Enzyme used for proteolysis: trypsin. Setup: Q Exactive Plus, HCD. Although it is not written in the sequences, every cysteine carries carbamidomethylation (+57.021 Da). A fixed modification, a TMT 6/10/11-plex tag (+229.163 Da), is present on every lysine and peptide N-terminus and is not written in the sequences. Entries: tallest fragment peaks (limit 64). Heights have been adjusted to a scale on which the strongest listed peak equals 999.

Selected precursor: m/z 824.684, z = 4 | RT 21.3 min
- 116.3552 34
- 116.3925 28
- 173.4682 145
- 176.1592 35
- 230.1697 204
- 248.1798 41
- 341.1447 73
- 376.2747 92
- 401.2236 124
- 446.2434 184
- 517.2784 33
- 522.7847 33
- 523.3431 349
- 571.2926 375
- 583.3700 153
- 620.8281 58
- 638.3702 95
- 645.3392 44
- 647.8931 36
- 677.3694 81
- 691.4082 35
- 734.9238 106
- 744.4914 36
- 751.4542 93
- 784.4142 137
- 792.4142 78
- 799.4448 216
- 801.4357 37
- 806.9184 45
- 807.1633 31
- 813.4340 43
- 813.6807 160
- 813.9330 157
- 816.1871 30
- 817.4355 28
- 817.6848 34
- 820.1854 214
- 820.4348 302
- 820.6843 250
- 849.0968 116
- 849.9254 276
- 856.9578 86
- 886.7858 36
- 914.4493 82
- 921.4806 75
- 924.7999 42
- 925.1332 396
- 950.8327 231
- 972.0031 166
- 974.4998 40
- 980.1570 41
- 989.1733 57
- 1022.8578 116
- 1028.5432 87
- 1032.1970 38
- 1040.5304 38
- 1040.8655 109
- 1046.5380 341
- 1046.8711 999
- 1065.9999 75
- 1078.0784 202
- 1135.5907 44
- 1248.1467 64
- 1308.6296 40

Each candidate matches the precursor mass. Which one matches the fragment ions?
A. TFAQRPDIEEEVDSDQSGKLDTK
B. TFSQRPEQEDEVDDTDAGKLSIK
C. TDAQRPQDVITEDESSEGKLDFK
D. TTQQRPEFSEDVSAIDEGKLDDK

Candidate C. How many b and y ions does each candidate match? 3 for A, 2 for B, 33 for C and 2 for D.

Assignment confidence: very high, 99%
Peak identities: 925.1332 b21^3+ | 571.2926 b8^2+ | 523.3431 y2 | 820.4348 precursor-NH3^4+ | 849.9254 b13^2+ | 820.6843 precursor-NH3^4+ iso1 | 950.8327 y21^3+ | 799.4448 y10^2+ | 820.1854 precursor-H2O^4+ | 230.1697 intact tag | 1078.0784 y15^2+ | 446.2434 b2 | 972.0031 y13^2+ | 583.3700 y6^2+ | 784.4142 b5-NH3 | 401.2236 b5^2+ | 849.0968 b19^3+ | 734.9238 y9^2+ | 638.3702 y3 | 751.4542 y4 | 376.2747 y1 | 1028.5432 y14^2+ | 856.9578 y11^2+ | 914.4493 b14^2+ | 677.3694 b10^2+ | 792.4142 b12^2+ | 921.4806 y12^2+ | 1065.9999 b17^2+ | 341.1447 int PQD | 1248.1467 y18^2+ | 620.8281 b9^2+ | 989.1733 y22^3+ | 645.3392 b4 | 1135.5907 y16^2+ | 801.4357 b5 | 886.7858 b20^3+ | 647.8931 y7^2+ | 691.4082 y8^2+ | 517.2784 b3